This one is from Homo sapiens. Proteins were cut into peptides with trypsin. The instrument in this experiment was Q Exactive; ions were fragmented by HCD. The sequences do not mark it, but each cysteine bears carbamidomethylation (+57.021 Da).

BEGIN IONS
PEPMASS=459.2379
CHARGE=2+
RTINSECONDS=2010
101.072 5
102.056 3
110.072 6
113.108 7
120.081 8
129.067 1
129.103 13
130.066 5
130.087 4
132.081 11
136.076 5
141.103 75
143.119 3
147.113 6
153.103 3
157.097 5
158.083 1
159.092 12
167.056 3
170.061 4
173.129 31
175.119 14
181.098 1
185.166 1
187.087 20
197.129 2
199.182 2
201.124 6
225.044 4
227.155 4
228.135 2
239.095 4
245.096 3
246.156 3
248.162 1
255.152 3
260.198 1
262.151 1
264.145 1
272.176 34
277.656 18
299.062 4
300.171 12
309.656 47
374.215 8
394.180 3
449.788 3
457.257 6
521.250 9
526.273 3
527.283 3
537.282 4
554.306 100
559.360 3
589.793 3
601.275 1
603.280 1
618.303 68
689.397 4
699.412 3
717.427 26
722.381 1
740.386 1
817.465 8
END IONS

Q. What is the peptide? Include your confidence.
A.
1. LWPM[Oxidation]QAR	very high

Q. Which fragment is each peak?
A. [(101.072, "immonium Q"), (159.092, "immonium W"), (175.119, "y1"), (246.156, "y2"), (272.176, "a2"), (277.656, "y5-64^2"), (300.171, "b2"), (309.656, "y5^2"), (374.215, "y3"), (394.180, "y6-17^2"), (521.250, "y4"), (554.306, "y5-64"), (601.275, "y5-17"), (618.303, "y5"), (740.386, "y6-64")]

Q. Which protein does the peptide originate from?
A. Ubiquitin carboxyl-terminal hydrolase 7 (USP7, Q93009), residues 622 to 628.